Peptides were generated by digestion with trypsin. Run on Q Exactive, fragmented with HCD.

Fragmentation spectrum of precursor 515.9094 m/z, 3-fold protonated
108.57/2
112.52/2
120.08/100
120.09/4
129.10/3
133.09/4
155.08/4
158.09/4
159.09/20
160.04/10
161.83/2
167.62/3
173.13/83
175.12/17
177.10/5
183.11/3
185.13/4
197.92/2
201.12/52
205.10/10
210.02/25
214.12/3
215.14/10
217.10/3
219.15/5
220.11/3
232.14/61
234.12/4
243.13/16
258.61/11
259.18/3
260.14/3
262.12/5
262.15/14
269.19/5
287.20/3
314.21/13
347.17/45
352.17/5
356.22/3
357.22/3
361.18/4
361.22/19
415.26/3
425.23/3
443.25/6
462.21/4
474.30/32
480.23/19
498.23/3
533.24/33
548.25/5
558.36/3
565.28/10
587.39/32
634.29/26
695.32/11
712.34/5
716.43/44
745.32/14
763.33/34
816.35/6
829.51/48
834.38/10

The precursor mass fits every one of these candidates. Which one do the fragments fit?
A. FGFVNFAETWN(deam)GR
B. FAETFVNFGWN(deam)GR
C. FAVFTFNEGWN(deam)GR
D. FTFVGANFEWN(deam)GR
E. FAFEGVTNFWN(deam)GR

The answer is A, FGFVNFAETWN(deam)GR.

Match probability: 99%
Fragment annotation:
imm F	120.08
y1-NH3	158.09
imm W	159.09
y1	175.12
a2	177.10
b2	205.10
int(VN)	214.12
y2	232.14
int(NF-CO)	234.12
y4-NH3 2+	258.61
int(NF)	262.12
y3	347.17
b3	352.17
y4	533.24
y9 2+	548.25
b5	565.28
y5	634.29
b6-NH3	695.32
b6	712.34
y6-H2O	745.32
y6	763.33
y7-H2O	816.35
y7	834.38